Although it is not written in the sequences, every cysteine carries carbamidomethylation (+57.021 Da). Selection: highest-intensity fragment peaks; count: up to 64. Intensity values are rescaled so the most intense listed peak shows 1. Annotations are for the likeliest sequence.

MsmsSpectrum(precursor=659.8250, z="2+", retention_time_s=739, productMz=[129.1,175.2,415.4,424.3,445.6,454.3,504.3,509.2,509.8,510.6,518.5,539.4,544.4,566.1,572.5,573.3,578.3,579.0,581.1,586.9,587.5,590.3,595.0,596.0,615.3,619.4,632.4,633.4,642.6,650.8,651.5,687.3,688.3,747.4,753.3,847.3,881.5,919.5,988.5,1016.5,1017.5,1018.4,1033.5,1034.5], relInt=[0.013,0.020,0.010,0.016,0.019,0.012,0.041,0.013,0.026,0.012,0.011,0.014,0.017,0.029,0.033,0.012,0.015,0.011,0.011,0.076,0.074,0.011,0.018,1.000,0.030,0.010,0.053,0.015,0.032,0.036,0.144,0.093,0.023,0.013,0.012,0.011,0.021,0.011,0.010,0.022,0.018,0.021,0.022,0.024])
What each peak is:
mz,ion
572.5,b5
586.9,b10 2+
615.3,y5-NH3
632.4,y5
633.4,y5 isotope
650.8,precursor-H2O 2+
687.3,b6
688.3,b6 isotope
881.5,y7-NH3
1016.5,b9
1018.4,y8-NH3
Interpretation: LGIHEDSQNRK with a sodium ion in place of a proton (+21.982 Da); the site is not settled (confidence 90%)

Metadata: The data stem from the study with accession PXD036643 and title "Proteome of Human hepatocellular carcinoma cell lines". Sample organism: Homo sapiens. Sample details: run type: fraction series; strain: HCCLM3; material: cultured cells; health: hepatocellular carcinoma; medium: DMEM with 10% fetal bovine serum; extract: whole-cell lysate tryptic peptides, high-pH reversed-phase fractionated; fraction: 1. Protease for the digest: trypsin. Instrument = Q Exactive HF; fragmentation = HCD. Fragment m/z values are accurate only to about 0.5.